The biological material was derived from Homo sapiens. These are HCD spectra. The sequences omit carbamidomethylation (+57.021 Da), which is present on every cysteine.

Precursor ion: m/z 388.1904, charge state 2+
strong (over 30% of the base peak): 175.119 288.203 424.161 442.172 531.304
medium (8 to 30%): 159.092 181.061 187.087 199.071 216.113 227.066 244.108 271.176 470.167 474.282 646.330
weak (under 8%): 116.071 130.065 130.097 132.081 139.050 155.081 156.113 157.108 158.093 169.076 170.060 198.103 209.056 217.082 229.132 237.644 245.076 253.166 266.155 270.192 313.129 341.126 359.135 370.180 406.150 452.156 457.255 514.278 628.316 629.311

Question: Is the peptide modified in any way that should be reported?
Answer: No, none to report.

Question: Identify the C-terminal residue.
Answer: Arginine, i.e. R.

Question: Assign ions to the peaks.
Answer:
175.119 y1
288.203 y2
474.282 y3
531.304 y4
266.155 y4^2+
646.330 y5
245.076 b2
157.108 y1-18
158.093 y1-17
270.192 y2-18
271.176 y2-17
457.255 y3-17
514.278 y4-17
628.316 y5-18
227.066 b2-18
470.167 b4-18
217.082 a2
216.113 internal GW-28
244.108 internal GW
359.135 internal DGW
159.092 immonium W

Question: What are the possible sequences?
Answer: EDGWIR
Estimated probability: 99%

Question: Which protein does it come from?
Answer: Putative HERC2-like protein 3 (HERC2P3, Q9BVR0), residues 628 to 633 (other genes whose proteins hold it: 2).